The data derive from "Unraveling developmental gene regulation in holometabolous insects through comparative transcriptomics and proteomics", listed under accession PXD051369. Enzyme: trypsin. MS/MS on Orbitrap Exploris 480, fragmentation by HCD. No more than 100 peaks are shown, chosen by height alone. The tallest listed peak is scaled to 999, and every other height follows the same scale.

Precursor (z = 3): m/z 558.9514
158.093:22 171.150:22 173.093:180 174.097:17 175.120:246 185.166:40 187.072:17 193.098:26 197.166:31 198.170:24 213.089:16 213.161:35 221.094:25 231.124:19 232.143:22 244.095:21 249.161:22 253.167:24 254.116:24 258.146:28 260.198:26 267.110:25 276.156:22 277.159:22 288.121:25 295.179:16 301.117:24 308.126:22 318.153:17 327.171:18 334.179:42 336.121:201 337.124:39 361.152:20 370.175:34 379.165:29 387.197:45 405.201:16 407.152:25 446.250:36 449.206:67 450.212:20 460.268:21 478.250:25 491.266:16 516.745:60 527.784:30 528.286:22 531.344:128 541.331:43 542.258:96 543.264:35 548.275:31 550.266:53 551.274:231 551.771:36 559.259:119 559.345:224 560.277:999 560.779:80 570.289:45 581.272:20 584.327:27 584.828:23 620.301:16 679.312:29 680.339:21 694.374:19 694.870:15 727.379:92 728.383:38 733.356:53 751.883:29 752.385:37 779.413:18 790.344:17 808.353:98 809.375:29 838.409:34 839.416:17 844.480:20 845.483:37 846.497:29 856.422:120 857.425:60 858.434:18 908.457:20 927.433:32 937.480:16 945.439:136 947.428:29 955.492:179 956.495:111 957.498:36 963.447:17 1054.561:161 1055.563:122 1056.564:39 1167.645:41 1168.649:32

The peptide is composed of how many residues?
Residues: 15.

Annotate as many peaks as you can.
276.16 y2 +EK, 405.20 y3 +E, 542.26 y4 +H, 727.38 y6 +GK, 856.42 y7 +E, 955.49 y8 +V, 478.25 y8^2, 1054.56 y9 +V, 527.78 y9^2, 1167.65 y10 +I, 584.33 y10^2, 694.37 y12^2 +GY, 751.88 y13^2 +D, 173.09 b2 +TA, 288.12 b3 +D, 258.15 y2-H2O, 327.17 y5-NH3^2, 838.41 y7-H2O, 937.48 y8-H2O, 244.10 int(ADG), 334.18 int(GYI), 336.12 int(DGY), 449.21 int(DGYI), 174.10 b2 iso1, 337.12 int(DGY) iso1, 450.21 int(DGYI) iso1, 528.29 y9^2 iso1, 543.26 y4 iso1, 584.83 y10^2 iso1, 694.87 y12^2 iso1, 728.38 y6 iso1, 752.39 y13^2 iso1, 839.42 y7-H2O iso1, 857.43 y7 iso1, 858.43 y7 iso2, 956.50 y8 iso1, 957.50 y8 iso2, 1055.56 y9 iso1, 1056.56 y9 iso2, 1168.65 y10 iso1

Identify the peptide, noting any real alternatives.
{"TADGYIVVEGKHEEK": 0.99}

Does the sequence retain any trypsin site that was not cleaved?
Count: 1. Location: after K11.

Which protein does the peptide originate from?
Heat shock protein 22.6 (Hsp22.6, B9VTS8), residues 89 to 103; the same sequence is also encoded elsewhere (other genes: 4).